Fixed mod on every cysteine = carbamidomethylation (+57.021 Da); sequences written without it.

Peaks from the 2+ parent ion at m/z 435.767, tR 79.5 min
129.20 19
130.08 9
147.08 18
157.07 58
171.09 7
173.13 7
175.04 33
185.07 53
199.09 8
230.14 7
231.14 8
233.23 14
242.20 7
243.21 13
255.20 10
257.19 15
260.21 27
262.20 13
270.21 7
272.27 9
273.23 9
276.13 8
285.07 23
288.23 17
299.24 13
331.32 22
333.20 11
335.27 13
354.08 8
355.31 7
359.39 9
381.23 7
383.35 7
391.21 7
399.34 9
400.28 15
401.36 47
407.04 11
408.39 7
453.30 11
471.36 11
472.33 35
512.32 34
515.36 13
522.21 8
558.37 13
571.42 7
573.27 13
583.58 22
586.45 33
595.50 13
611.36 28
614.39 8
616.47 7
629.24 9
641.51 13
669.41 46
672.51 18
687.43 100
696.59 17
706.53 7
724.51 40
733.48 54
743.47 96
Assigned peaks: y1-H2O = 129.20, y1 = 147.08, y2-H2O = 242.20, y2-NH3 = 243.21, a2 = 257.19, y2 = 260.21, b2 = 285.07, y3 = 359.39, b3-H2O = 381.23, b3 = 399.34, y4 = 472.33, b4 = 512.32, y5 = 586.45, b5 = 611.36, b6-H2O = 706.53, b6 = 724.51, y6 = 733.48
Peptide matches:
- HFNLVLK 99%
Monoisotopic mass: 869.5123 Da; Matched intensity: 30%; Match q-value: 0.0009; Organism: Leishmania donovani

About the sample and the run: Sample organism: Leishmania donovani. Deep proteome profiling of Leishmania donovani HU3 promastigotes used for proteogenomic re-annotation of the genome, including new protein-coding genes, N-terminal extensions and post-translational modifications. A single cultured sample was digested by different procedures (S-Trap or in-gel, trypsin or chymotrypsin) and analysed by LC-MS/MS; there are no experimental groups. Sample conditions: strain: HU3; material: promastigote cells; time: mid-logarithmic growth phase; medium: RPMI with 10% fetal bovine serum and hemin. The proteins underwent trypsin digestion. Instrument: LTQ Orbitrap Velos. Low-resolution MS/MS; allow 0.5 m/z on fragment masses.